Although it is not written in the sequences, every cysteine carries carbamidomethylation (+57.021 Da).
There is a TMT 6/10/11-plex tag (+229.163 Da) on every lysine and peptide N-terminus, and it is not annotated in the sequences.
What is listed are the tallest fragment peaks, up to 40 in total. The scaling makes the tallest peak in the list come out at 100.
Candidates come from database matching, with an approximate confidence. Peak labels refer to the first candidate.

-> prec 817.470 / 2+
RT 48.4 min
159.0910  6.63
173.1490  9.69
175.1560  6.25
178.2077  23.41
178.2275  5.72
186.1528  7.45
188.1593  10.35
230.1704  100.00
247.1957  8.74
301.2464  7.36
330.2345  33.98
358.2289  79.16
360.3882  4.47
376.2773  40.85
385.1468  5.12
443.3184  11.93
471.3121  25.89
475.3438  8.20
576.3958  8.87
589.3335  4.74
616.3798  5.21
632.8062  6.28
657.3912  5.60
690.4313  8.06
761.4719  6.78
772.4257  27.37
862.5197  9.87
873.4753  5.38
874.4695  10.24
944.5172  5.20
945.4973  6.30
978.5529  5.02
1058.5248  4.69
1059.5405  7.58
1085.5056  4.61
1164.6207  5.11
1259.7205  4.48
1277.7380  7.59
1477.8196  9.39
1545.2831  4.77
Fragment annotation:
230.17  tag ion
358.23  b(1)
376.28  y(1)
330.23  a(1)
772.43  b(4)
471.31  b(2)
443.32  a(2)
862.52  y(6)
576.40  y(3)
475.34  y(2)
690.43  y(4)
761.47  y(5)
159.09  W immonium
657.39  b(3)
873.48  b(5)
944.52  b(6)
Interpretation: QLWDTANTVK
Probability: 99%
Not ruled out: none found
PTMs: only the fixed ones
Chemical formula: C68[13C]8H122N16[15N]2O21
Cleavages seen: 9 of 9
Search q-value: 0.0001
From protein: Glycogen [starch] synthase, muscle (Gys1, Q9Z1E4)
Position in protein: 388-397

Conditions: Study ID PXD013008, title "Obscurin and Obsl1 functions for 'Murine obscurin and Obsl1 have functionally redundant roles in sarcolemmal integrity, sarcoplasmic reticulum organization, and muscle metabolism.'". This sample is of Mus musculus origin. Conditions of this sample: run type: fraction series; material: tibialis anterior muscle. The protease here was trypsin. Acquired on LTQ Orbitrap Elite with HCD.